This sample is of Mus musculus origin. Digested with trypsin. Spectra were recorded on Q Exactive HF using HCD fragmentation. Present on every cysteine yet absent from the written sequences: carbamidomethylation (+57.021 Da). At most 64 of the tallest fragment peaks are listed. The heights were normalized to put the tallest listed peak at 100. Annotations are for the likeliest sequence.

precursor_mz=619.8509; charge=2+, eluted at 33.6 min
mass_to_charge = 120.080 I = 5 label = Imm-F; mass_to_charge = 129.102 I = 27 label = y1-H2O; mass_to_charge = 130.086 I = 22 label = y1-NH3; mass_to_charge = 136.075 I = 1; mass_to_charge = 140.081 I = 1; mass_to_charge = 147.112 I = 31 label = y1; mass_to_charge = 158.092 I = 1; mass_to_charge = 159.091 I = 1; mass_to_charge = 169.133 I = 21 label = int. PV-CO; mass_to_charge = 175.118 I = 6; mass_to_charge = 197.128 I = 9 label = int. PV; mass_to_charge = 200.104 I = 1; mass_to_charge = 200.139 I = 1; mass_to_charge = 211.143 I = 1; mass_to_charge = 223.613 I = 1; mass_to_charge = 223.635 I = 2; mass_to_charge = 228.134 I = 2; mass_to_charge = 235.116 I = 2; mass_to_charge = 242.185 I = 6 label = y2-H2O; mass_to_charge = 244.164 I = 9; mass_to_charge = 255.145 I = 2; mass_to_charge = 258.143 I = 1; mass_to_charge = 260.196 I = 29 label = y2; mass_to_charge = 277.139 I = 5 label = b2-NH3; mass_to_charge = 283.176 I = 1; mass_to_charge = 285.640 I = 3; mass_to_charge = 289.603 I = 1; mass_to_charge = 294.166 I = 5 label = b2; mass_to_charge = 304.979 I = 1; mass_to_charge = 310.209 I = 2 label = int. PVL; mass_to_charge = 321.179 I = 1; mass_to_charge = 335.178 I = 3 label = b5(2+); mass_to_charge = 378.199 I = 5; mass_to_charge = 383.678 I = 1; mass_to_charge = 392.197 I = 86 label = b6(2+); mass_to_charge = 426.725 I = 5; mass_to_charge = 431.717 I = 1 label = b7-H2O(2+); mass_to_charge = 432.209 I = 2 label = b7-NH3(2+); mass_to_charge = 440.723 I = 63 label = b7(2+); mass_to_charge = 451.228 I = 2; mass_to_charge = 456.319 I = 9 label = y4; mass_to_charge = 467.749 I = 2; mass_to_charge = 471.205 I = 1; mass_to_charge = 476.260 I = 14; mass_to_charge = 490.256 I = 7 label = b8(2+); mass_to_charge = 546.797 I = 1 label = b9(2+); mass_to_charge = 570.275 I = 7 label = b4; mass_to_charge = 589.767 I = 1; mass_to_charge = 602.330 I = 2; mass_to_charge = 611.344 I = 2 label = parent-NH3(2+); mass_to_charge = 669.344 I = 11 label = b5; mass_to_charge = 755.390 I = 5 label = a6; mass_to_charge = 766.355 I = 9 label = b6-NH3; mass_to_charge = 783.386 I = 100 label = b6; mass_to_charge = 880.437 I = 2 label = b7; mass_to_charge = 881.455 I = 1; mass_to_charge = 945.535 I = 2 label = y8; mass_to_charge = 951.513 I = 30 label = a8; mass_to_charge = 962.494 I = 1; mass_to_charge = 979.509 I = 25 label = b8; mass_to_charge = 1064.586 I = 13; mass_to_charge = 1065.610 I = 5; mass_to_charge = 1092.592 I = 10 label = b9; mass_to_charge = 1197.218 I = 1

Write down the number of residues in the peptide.
10 residues in total.

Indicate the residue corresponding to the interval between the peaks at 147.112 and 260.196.
The separation is 113.084, consistent with leucine or isoleucine (L/I) at residue mass 113.084.

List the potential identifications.
1) HRFEVNPVLK, probability 99%

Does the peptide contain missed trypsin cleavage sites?
missed=1; after R2.

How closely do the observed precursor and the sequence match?
The computed m/z is 619.8538; the error is therefore -4.8 ppm.

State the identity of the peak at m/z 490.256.
Ion b8(2+) is the peak at m/z 490.256: the first 8 residues (HRFEVNPV), charge 2+.

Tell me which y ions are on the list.
y1, y2, y4 and y8.